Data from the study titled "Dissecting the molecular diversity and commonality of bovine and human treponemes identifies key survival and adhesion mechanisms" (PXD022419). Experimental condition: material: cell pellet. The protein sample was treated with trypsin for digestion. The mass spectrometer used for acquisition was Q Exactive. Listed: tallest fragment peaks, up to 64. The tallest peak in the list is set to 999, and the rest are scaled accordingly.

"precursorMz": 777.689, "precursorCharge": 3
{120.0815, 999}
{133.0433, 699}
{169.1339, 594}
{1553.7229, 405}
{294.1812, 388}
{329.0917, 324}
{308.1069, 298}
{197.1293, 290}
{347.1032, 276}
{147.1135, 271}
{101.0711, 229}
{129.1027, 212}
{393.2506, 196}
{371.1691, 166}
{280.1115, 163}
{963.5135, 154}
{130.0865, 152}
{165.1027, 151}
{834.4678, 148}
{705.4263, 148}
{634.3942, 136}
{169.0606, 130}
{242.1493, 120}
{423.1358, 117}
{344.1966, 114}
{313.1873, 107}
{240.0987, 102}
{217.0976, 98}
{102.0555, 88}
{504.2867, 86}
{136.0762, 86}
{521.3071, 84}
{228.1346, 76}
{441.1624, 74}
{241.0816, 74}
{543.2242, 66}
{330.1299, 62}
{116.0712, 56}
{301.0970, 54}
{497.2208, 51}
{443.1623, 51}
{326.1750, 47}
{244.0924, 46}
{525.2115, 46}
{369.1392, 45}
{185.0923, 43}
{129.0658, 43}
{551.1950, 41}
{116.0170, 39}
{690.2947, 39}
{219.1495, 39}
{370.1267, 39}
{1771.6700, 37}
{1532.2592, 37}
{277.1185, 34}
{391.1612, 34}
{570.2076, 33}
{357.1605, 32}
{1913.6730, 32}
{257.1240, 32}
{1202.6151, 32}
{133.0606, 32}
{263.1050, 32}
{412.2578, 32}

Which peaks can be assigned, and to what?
{"147.1135": "y1+ +K", "294.1812": "y2+ +F", "393.2506": "y3+ +V", "197.1293": "y3++", "521.3071": "y4+ +Q", "634.3942": "y5+ +L", "705.4263": "y6+ +A", "834.4678": "y7+ +E", "963.5135": "y8+ +E", "347.1032": "b3+ +EGC(+57.02)", "543.2242": "b5+ +PV", "690.2947": "b6+ +F", "129.1027": "y1-H2O+", "130.0865": "y1-NH3+", "504.2867": "y4-NH3+", "1202.6151": "y10-NH3+", "169.0606": "b2-H2O+", "329.0917": "b3-H2O+", "525.2115": "b5-H2O+", "102.0555": "a1+", "228.1346": "int. QV", "242.1493": "int. LQ", "244.0924": "int. DQ", "257.1240": "int. QQ", "263.1050": "int. FD", "280.1115": "int. FC(+57.02)-CO", "308.1069": "int. FC(+57.02)", "313.1873": "int. ALQ", "330.1299": "int. EEA", "344.1966": "int. PVF", "357.1605": "int. C(+57.02)PV", "391.1612": "int. FDQ", "412.2578": "int. ALQV", "423.1358": "int. C(+57.02)FD", "551.1950": "int. C(+57.02)FDQ", "101.0711": "imm. Q", "120.0815": "imm. F", "133.0433": "imm. C(cam)"}

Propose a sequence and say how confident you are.
EGC(+57.02)PVFC(+57.02)FDQQEEALQVFK [confident]

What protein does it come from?
Dihydrofolate synthase/folylpolyglutamate synthase (FUT82_04600, A0AAE6ISB3, Treponema phagedenis), residues 198 to 216 (shared; other genes: 1).

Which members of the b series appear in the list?
b3, b5 and b6.